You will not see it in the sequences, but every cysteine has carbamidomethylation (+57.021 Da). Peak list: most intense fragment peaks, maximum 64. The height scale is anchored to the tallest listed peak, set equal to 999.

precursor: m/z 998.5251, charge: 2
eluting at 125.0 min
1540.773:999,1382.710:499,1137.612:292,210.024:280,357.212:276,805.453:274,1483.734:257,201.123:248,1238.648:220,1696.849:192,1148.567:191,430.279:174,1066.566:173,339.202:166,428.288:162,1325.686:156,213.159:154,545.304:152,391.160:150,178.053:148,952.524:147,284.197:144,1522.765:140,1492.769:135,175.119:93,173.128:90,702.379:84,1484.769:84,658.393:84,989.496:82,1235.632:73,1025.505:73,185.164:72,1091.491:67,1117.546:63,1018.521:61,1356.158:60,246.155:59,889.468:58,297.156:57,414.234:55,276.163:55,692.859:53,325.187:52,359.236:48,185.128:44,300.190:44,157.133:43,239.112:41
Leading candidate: SIVGVGTGSTANFFIDALAR, confident
PTMs: none
Error: -3.5 ppm
Intensity explained: 70%
Backbone bonds with an ion: 18 of 19
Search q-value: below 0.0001
From protein: Ribose-5-phosphate isomerase A (rpiA, Q9I6G1)
Location: 26-45
Organism: Pseudomonas aeruginosa
Order not fixed by the main ion series: S1-I2
Peak labels:
m/z 1540.773: y15
m/z 1382.710: y13
m/z 1137.612: y10
m/z 357.212: b4
m/z 805.453: y7
m/z 1483.734: y14
m/z 201.123: b2
m/z 1238.648: y11
m/z 1696.849: y17
m/z 430.279: y4
m/z 1066.566: y9
m/z 339.202: b4-H2O
m/z 1325.686: y12
m/z 213.159: int(IV)
m/z 545.304: y5
m/z 952.524: y8
m/z 1522.765: y15-H2O
m/z 175.119: y1
m/z 173.128: a2
m/z 658.393: y6
m/z 185.164: int(IV-CO)
m/z 246.155: y2
m/z 889.468: y18-H2O²⁺
m/z 359.236: y3
m/z 185.128: int(AL)
m/z 300.190: b3
m/z 157.133: int(AL-CO)

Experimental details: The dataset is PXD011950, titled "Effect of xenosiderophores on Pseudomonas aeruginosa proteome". Material from Pseudomonas aeruginosa PAO1 was analysed. The proteins were cleaved with trypsin. The spectra were recorded on Q Exactive.